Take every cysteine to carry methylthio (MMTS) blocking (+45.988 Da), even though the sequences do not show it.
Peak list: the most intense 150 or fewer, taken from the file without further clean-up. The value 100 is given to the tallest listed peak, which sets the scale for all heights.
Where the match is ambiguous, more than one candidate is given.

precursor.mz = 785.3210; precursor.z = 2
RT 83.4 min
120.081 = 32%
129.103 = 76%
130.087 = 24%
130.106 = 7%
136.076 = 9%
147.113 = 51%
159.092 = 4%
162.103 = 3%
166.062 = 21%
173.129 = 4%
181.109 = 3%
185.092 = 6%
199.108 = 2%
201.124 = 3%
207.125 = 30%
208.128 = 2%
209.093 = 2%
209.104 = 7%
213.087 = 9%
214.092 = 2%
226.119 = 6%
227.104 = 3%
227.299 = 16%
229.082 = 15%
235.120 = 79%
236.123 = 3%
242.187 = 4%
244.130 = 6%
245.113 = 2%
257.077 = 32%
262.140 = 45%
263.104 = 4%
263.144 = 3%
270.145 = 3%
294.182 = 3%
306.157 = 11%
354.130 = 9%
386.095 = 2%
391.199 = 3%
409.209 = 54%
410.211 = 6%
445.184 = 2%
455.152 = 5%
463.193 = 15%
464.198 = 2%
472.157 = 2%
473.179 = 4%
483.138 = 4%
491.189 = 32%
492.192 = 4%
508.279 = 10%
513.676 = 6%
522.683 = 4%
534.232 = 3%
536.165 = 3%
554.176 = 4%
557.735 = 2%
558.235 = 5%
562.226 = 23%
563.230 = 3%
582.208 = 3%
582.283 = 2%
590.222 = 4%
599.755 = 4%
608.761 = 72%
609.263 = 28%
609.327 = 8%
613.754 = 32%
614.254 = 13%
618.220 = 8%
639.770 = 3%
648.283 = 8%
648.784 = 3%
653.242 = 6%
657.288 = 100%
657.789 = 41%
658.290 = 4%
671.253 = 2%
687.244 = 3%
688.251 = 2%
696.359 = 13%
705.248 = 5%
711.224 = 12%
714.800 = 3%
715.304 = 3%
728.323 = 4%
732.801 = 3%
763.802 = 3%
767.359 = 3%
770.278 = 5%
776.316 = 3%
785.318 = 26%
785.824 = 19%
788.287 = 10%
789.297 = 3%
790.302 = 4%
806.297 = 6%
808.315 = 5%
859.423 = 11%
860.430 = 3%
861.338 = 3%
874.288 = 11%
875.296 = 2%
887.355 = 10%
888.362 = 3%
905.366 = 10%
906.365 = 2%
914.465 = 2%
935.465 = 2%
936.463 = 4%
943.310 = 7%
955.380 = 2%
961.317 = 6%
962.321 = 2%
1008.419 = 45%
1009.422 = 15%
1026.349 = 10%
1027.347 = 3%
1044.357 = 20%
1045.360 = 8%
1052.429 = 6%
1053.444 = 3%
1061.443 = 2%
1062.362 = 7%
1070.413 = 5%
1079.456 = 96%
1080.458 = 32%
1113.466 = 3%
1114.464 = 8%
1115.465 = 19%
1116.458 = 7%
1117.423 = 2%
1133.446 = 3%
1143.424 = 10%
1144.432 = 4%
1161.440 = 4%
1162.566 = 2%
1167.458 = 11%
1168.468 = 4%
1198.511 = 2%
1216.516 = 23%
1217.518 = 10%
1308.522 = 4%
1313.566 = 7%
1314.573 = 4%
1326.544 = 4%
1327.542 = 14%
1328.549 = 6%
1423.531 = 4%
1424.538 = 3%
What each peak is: 147.113: y1 +K, 262.140: y2 +D, 409.209: y3 +F, 508.279: y4 +V, 609.327: y5 +T, 696.359: y6 +S, 859.423: y7 +Y, 1008.419: y8 +C, 1079.456: y9 +A, 1216.516: y10 +H, 608.761: y10²⁺, 1313.566: y11 +P, 657.288: y11²⁺, 714.800: y12²⁺ +D, 257.077: b2 +[Delta:H(2)C(2)]-DD, 354.130: b3 +P, 491.189: b4 +H, 562.226: b5 +A, 711.224: b6 +C, 874.288: b7 +Y, 961.317: b8 +S, 1062.362: b9 +T, 1161.440: b10 +V, 1423.531: b12 +FD, 129.103: y1-H2O, 130.087: y1-NH3, 244.130: y2-H2O, 245.113: y2-NH3, 391.199: y3-H2O, 1061.443: y9-H2O, 1198.511: y10-H2O, 599.755: y10-H2O²⁺, 648.283: y11-H2O²⁺, 473.179: b4-H2O, 943.310: b8-H2O, 472.157: b8-H2O²⁺, 1044.357: b9-H2O, 522.683: b9-H2O²⁺, 1143.424: b10-H2O, 229.082: a2, 463.193: a4, 534.232: a5, 1133.446: a10, 776.316: parent-H2O²⁺, 785.318: parent²⁺, 173.129: internal-TV-CO, 181.109: internal-HA-CO, 185.092: internal-DP-CO, 201.124: internal-TV, 207.125: internal-PH-CO, 209.104: internal-HA, 213.087: internal-DP, 235.120: internal-PH, 263.104: internal-FD, 306.157: internal-PHA, 455.152: internal-PHAC, 618.220: internal-PHACY, 705.248: internal-PHACYS, 120.081: F immonium, 136.076: Y immonium, 130.106: y1-H2O 13C, 208.128: internal-PH-CO 13C, 214.092: internal-DP 13C, 236.123: internal-PH 13C, 263.144: y2 13C, 410.211: y3 13C, 464.198: a4 13C, 492.192: b4 13C, 563.230: b5 13C, 609.263: y10²⁺ 13C, 648.784: y11-H2O²⁺ 13C, 657.789: y11²⁺ 13C, 658.290: y11²⁺ 13C2, 715.304: y12²⁺ 13C, 785.824: parent²⁺ 13C, 860.430: y7 13C, 875.296: b7 13C, 962.321: b8 13C, 1009.422: y8 13C, 1045.360: b9-H2O 13C, 1080.458: y9 13C, 1144.432: b10-H2O 13C, 1217.518: y10 13C, 1314.573: y11 13C, 1424.538: b12 13C
Proposed sequence: [Delta:H(2)C(2)]-DDPHACYSTVFDK
ID confidence: 80%
Lower-ranked matches: something else (20%)
Measured neutral mass: 1568.627 Da

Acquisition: Taxonomy: Arabidopsis thaliana. Enzymatic digestion was performed using trypsin. The spectra come from Orbitrap Exploris 480, and fragmentation was by HCD.